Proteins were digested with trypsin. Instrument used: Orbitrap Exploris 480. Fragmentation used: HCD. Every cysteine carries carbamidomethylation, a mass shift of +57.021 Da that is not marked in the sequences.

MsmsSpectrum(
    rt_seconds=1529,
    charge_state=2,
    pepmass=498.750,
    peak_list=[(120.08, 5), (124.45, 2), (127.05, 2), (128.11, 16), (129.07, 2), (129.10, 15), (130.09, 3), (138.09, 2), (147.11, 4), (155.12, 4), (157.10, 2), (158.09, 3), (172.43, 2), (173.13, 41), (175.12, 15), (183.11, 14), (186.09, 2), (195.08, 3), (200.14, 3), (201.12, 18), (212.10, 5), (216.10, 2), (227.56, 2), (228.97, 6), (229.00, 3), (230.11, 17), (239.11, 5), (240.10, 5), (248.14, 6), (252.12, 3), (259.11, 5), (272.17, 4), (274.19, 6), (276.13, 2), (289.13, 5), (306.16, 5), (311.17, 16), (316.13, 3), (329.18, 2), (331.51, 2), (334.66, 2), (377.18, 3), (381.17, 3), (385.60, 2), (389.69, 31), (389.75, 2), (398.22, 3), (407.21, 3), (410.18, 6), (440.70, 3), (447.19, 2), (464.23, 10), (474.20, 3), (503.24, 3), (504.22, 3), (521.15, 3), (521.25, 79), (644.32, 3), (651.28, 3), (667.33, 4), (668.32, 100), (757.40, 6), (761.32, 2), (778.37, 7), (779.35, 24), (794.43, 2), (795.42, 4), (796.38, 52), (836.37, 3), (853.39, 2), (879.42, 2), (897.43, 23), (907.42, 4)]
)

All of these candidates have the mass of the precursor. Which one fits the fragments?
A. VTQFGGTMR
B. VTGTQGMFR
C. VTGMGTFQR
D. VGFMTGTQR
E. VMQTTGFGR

Answer: A, VTQFGGTMR. Count the b and y ions that match: 11 for A, 4 for B, 4 for C, 3 for D and 2 for E.

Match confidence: 99%
Fragment annotation: 668.32 y6 | 521.25 y5 | 796.38 y7 | 173.13 a2 | 389.69 y7-18(2+) | 779.35 y7-17 | 897.43 y8 | 201.12 b2 | 311.17 b3-18 | 175.12 y1 | 183.11 b2-18 | 464.23 y4 | 778.37 y7-18 | 248.14 int QF-28 | 120.08 immonium F | 306.16 y2 | 289.13 y2-17 | 407.21 y3 | 377.18 int TQF | 504.22 y5-17 | 440.70 y8-17(2+) | 503.24 y5-18 | 252.12 y5-18(2+) | 158.09 y1-17 | 329.18 b3 | 216.10 int GGT | 276.13 int QF | 334.66 y6(2+)